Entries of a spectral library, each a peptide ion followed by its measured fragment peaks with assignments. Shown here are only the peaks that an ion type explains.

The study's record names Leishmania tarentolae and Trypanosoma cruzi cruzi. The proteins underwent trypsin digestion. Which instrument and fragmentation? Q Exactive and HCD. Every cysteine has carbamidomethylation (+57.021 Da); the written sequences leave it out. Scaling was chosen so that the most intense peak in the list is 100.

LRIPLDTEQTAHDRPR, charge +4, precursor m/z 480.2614
175.119 20 y1+
217.083 5 DT internal
240.668 10 b4++
253.165 21 b2-NH3+
270.193 33 b2+
272.171 15 y2+
326.171 16 PLD internal
355.282 17 a3+
376.200 7 y6++
383.276 100 b3+
426.724 16 y7++
428.273 33 y3+
482.241 16 y8-NH3++
490.754 23 y8++
546.269 7 y9-H2O++
555.275 11 y9++
565.416 11 a5+
593.412 26 b5+
663.318 20 y11++
708.439 49 b6+
791.474 7 b7-H2O+
809.488 13 b7+
938.532 6 b8+
Posterior probability: 99%

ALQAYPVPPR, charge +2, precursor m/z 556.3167
84.045 14 Imm-Q-NH3
86.097 24 Imm-L/I
101.071 49 Imm-Q
136.076 13 Imm-Y
157.133 30 a2+
169.133 4 PV-CO internal
172.108 5 QA-CO internal
175.119 8 y1+
185.128 19 b2+
197.128 3 PV internal
200.103 12 QA internal
235.106 5 AY internal
242.150 6 LQ internal
272.171 3 y2+
313.187 36 b3+
332.160 2 AYP internal
352.198 14 y3-NH3+
356.229 2 a4+
363.166 9 QAY internal
369.224 36 y3+
384.224 21 b4+
431.228 5 AYPV internal
468.291 4 y4+
519.292 3 a5+
547.291 2 b5+
565.346 100 y5+
728.408 27 y6+
799.446 31 y7+
927.503 9 y8+
Posterior probability: 99%

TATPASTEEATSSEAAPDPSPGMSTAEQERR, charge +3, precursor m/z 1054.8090
252.135 10 ATP-H2O internal
256.129 11 b3-H2O+
270.145 7 ATP internal
274.139 21 b3+
331.220 8 y2+
339.165 7 PSPG internal
357.177 5 TPAS internal
424.222 4 b5-H2O+
442.228 3 b5+
486.220 5 PASTE internal
488.744 3 y8++
511.250 3 b6-H2O+
615.263 6 PASTEE internal
631.302 9 y11++
714.336 3 y13-H2O++
723.344 100 y13++
829.384 12 y15++
864.902 6 y16++
900.418 4 y17++
963.769 13 y28+++
964.943 2 y18++
997.443 3 y29+++
1008.461 4 y19++
1051.983 6 y20++
1102.500 9 y21++
1138.018 9 y22++
1202.545 7 y23++
1258.542 2 y24-NH3++
1267.067 6 y24++
1317.596 7 y25++
1361.101 17 y26++
1396.624 8 y27++
1445.143 26 y28++
1495.669 3 y29++
Posterior probability: 99%

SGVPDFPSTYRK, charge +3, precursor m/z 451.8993
117.066 6 a2+
120.081 25 Imm-F
129.102 10 y1-H2O+
130.086 3 y1-NH3+
136.076 2 Imm-Y
145.061 16 b2+
147.113 4 y1+
185.093 26 PS internal
213.087 100 PD internal
244.129 9 b3+
314.148 5 FPS-H2O internal
332.162 3 FPS internal
360.156 18 PDF internal
376.206 3 y6++
449.742 4 y7++
466.276 4 y3+
555.779 3 y9++
567.323 5 y4+
654.357 13 y5+
733.396 3 y6-H2O+
734.383 3 y6-NH3+
751.411 59 y6+
898.474 15 y7+
1013.512 13 y8+
Posterior probability: 99%

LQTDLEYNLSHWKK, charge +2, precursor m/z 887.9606
129.103 17 y1-H2O+
130.086 5 y1-NH3+
147.113 11 y1+
159.092 5 Imm-W
201.124 4 LS internal
214.156 7 a2+
217.082 7 TD internal
225.123 37 b2-NH3+
230.114 8 QT internal
242.150 100 b2+
243.134 7 LE internal
257.198 5 y2-H2O+
275.208 18 y2+
315.182 8 WK internal
324.146 6 HW internal
326.172 5 b3-NH3+
330.167 9 TDL internal
343.198 10 b3+
345.141 12 QTD internal
411.179 6 SHW internal
440.215 8 b4-H2O+
441.199 9 b4-NH3+
458.223 19 b4+
461.288 16 y3+
543.316 6 a5+
571.309 4 b5+
598.346 24 y4+
685.380 26 y5+
767.388 7 y12++
798.462 11 y6+
878.954 6 p-H2O++
912.509 21 y7+
1075.571 36 y8+
1186.607 4 y9-H2O+
1204.609 34 y9+
1296.626 5 b11-H2O+
1317.694 20 y10+
1432.720 20 y11+
1515.752 7 y12-H2O+
1533.772 70 y12+
Posterior probability: 99%